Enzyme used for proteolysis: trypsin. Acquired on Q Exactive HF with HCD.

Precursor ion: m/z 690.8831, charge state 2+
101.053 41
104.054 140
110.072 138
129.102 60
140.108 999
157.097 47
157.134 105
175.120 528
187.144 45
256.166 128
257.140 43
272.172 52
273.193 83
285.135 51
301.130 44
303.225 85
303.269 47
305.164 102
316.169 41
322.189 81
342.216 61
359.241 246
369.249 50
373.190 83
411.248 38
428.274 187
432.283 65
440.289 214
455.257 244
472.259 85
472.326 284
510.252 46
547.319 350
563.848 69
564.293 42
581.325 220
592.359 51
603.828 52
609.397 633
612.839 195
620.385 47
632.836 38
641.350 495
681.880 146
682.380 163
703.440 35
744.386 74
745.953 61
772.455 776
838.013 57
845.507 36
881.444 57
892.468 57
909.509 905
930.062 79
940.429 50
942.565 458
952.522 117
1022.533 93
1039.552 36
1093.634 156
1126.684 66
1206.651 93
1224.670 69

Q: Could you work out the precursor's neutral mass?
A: The m/z less the proton mass (1.00728), all multiplied by 2, is 1379.752 Da.

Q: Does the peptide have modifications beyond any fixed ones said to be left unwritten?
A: Yes: propionylation on K4 and propionylation on K9.

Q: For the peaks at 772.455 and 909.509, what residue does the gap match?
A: Gap: 137.054 | Match: histidine (H) | Residue mass: 137.059

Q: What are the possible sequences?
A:
1) VGMK[+56.0262]HYHLK[+56.0262]R, 90%

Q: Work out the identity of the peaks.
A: 909.51 = y6, 772.46 = y5, 175.12 = y1, 641.35 = y9²⁺, 547.32 = y7²⁺, 472.33 = y3, 359.24 = y2, 455.26 = y6²⁺, 612.84 = y8²⁺, 682.38 = parent-H2O²⁺ 13C, 1093.63 = y7, 681.88 = parent-H2O²⁺, 104.05 = M immonium, 110.07 = H immonium, 305.16 = b5²⁺, 1022.53 = b8, 1206.65 = b9, 472.26 = b4, 373.19 = int(GMK[+56.0262]), 322.19 = int(K[+56.0262]H), 1224.67 = y8, 342.22 = y2-NH3, 129.10 = a2, 603.83 = b9²⁺, 592.36 = y4-NH3, 157.10 = b2, 510.25 = int(GMK[+56.0262]H), 301.13 = int(HY), 316.17 = int(MK[+56.0262]), 632.84 = y9-NH3²⁺

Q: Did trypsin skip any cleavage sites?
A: Missed sites: 0.

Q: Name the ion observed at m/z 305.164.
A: m/z 305.164 represents b5²⁺, namely the first 5 residues (VGMKH), charge 2+.